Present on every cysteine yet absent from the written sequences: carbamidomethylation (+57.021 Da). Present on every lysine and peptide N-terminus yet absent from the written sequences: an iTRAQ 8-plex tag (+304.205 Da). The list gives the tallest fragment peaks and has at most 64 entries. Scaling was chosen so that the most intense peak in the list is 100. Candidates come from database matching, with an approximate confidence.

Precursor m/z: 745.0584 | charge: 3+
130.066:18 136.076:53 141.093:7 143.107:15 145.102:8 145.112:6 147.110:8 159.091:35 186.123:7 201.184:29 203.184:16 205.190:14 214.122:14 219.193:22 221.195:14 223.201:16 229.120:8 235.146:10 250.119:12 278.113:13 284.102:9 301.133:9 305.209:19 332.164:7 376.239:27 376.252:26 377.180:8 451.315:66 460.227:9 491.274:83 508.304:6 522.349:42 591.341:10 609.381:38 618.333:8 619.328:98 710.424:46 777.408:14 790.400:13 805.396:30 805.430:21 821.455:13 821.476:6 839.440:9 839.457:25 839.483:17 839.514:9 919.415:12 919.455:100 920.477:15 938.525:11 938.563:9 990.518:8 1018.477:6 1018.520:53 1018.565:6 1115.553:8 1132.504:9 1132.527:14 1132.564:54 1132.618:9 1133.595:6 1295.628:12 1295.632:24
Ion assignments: {"immonium Y": 136.076, "immonium W": 159.091, "NY-CO internal": 250.119, "NY internal": 278.113, "tag ion": 305.209, "b1": 376.252, "VNY internal": 377.180, "y1": 451.315, "b2": 491.274, "y2": 522.349, "a3": 591.341, "y3": 609.381, "b3": 619.328, "y4": 710.424, "b4": 805.430, "y5-H2O": 821.476, "y5": 839.483, "b5": 919.455, "y13-H2O^2": 920.477, "y6": 938.563, "b6": 1018.520, "b7-NH3": 1115.553, "b7": 1132.564, "b8": 1295.632}
First choice: ADQWNVNYVETSAK
Probability: 99%
Mods: only the fixed ones
Precursor mass error: -4.6 ppm
Share of listed intensity explained: 63%
Backbone bonds with an ion: 13 of 13
Protein match: Small monomeric GTPase (RALA, A0ABI7XH31)
Organism: Felis catus
Neutral mass: 2232.153 Da
Stretches of unproven order: none

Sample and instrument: The sample under study is from Felis catus. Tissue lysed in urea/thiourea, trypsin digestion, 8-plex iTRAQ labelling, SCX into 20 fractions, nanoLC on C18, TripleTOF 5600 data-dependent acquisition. Conditions of this sample: time: 7 days post-infection. The sample was digested using trypsin. Analysis was carried out on TripleTOF 5600.